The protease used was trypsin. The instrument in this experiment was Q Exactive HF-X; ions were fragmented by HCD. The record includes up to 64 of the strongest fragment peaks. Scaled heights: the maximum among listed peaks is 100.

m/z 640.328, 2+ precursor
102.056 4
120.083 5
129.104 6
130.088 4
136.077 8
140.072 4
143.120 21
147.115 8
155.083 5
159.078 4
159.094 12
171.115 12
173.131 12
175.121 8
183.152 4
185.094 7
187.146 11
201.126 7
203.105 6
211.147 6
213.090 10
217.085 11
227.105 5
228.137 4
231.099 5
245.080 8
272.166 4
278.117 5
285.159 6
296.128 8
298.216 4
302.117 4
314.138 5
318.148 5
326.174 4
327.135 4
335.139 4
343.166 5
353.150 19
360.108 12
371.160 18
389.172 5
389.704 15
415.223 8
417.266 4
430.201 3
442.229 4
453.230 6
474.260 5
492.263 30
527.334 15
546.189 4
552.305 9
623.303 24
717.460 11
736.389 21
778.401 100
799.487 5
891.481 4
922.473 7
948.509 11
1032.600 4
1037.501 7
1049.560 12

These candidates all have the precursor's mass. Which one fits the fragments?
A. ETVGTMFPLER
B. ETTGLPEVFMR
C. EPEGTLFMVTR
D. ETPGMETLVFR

ETTGLPEVFMR, candidate B.

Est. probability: 99%
Ion assignments: 102.06 a1, 120.08 immonium F, 175.12 y1, 203.11 a2, 213.09 b2-H2O, 231.10 b2, 272.17 internal TGL, 314.14 b3-H2O, 326.17 internal PEV, 371.16 b4-H2O, 389.17 b4, 389.70 y6++, 453.23 y3, 552.31 y4, 778.40 y6, 891.48 y7, 948.51 y8, 1049.56 y9
Another precursor seems to contribute: DEDWLMPGYR [z=2] - 245.08 b2, 360.11 b3, 492.26 y4, 546.19 b4, 623.30 y5, 736.39 y6, 922.47 y7, 1037.50 y8